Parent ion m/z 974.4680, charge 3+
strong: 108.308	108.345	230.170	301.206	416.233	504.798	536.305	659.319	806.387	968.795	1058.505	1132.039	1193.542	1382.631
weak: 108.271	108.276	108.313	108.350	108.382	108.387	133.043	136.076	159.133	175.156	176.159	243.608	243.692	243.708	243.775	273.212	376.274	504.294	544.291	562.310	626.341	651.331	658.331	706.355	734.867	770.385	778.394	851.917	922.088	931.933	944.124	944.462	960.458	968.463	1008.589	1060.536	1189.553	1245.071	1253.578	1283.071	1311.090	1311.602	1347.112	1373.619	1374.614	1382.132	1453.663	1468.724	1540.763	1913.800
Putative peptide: [+229.1629]-AN[+0.9840]QDFPGVC[+57.0215]YAGC[+57.0215]QDK[+229.1629]DC[+57.0215]K[+229.1629]
Assignment confidence: high, 99%
PTMs: a TMT 6/10/11-plex tag on the N-terminus, deamidation on N2, carbamidomethylation on C9, carbamidomethylation on C13, a TMT 6/10/11-plex tag on K16, carbamidomethylation on C18 and a TMT 6/10/11-plex tag on K19
Molecular formula: C115[13C]12H196N29[15N]3O40S3
Mass error: +2.0 ppm
Explained intensity: 76%
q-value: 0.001
Protein match: DNA-binding protein (DQK91_02455, A0A6P1ZLI1)
Position in protein: 2-20
Organism: Oceanidesulfovibrio marinus
Order not fixed by the main ion series: P6-G7
Fragment assignments: 133.043 = immonium C(cam), 136.076 = immonium Y, 230.170 = cleaved tag, 273.212 = a1, 301.206 = b1, 376.274 = y1, 416.233 = b2, 504.798 = y4(2+), 536.305 = y2, 544.291 = b3, 562.310 = y5(2+), 626.341 = y6(2+), 651.331 = y3, 659.319 = b4, 706.355 = y7(2+), 734.867 = y8(2+), 770.385 = y9(2+), 778.394 = a5, 806.387 = b5, 851.917 = y10(2+), 931.933 = y11(2+), 960.458 = b7, 968.463 = parent-H2O(3+), 968.795 = parent-NH3(3+), 1008.589 = y4, 1058.505 = y14(2+), 1132.039 = y15(2+), 1189.553 = y16(2+), 1193.542 = b17(2+), 1245.071 = y17-NH3(2+), 1253.578 = y17(2+), 1311.090 = y18(2+), 1311.602 = y18(2+) 13C, 1382.631 = b10, 1453.663 = b11, 1468.724 = y8, 1913.800 = b15

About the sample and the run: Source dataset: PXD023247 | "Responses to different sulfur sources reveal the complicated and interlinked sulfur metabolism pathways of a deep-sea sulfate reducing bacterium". The sample was sourced from Oceanidesulfovibrio marinus. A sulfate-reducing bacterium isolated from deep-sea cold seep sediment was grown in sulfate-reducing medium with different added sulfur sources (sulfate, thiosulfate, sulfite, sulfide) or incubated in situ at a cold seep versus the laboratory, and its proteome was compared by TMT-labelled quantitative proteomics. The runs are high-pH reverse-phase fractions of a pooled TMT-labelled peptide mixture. The sample: run type: fraction series; strain: CS1; material: cells. Protein digestion was performed with trypsin. Instrument: Q Exactive Plus; fragmentation: HCD.